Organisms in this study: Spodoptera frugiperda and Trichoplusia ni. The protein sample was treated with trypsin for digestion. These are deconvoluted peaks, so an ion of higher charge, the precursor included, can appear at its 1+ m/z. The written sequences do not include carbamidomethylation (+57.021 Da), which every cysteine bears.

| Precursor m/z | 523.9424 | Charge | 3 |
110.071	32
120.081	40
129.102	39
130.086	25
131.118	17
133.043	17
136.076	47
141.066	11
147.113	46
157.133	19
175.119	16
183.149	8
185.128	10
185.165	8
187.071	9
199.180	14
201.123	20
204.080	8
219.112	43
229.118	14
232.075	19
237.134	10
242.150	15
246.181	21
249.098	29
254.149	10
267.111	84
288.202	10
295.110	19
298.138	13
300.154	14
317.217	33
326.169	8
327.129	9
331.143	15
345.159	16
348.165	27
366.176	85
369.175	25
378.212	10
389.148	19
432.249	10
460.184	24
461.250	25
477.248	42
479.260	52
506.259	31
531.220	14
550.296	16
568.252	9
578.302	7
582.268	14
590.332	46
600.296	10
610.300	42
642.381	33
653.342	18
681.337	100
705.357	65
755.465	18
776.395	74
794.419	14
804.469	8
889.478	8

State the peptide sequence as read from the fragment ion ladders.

The precursor m/z of 523.9424 at charge 3+ translates to a neutral mass of 1568.805 Da.

The y series goes from the C-terminus, and its starting value is water plus a proton (19.018):
y1 147.113: +128.095 = K
y2 246.181: +99.068 = V
y3 317.217: +71.036 = A
y4 477.248: +160.031 = C(+57.02)
y5 590.332: +113.084 = L/I
y6 705.357: +115.025 = D
y7 776.395: +71.038 = A
y8 889.478: +113.083 = L/I
What is left from the last y ion to MH+: 680.33 = a gap that this step does not resolve

b ladder (N-terminus first), start = proton (1.007):
b2 267.111: +266.104 = a gap that fits E + H (order open)
b3 366.176: +99.065 = V
b4 479.260: +113.084 = L/I
b5 610.300: +131.040 = M
b6 681.337: +71.037 = A
b7 794.419: +113.082 = L/I

Reading, N- to C-terminus: [266.104]VLMALADLCAVK (unresolved stretches are given as masses). Read L as L or I.

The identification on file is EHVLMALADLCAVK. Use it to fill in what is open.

EH accounts for the 266.104 gap (calc. 266.102).
Its calculated mass is 1568.805 Da, and the precursor gives 1568.805.

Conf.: 0.99
Fragment ions: 147.113 is y1; 246.181 is y2; 317.217 is y3; 477.248 is y4; 590.332 is y5; 705.357 is y6; 776.395 is y7; 889.478 is y8; 267.111 is b2; 366.176 is b3; 479.260 is b4; 610.300 is b5; 681.337 is b6; 794.419 is b7; 129.102 is y1-H2O; 130.086 is y1-NH3; 249.098 is b2-H2O; 348.165 is b3-H2O; 461.250 is b4-H2O; 653.342 is a6; 157.133 is internal AL-CO; 185.128 is internal AL; 187.071 is internal AD; 201.123 is internal DL-CO; 204.080 is internal CA-CO; 229.118 is internal DL; 232.075 is internal CA; 237.134 is internal HV; 300.154 is internal LAD; 331.143 is internal CAV; 345.159 is internal LCA; 389.148 is internal DLC; 460.184 is internal ADLC; 110.071 is Imm-H; 133.043 is Imm-C(cam)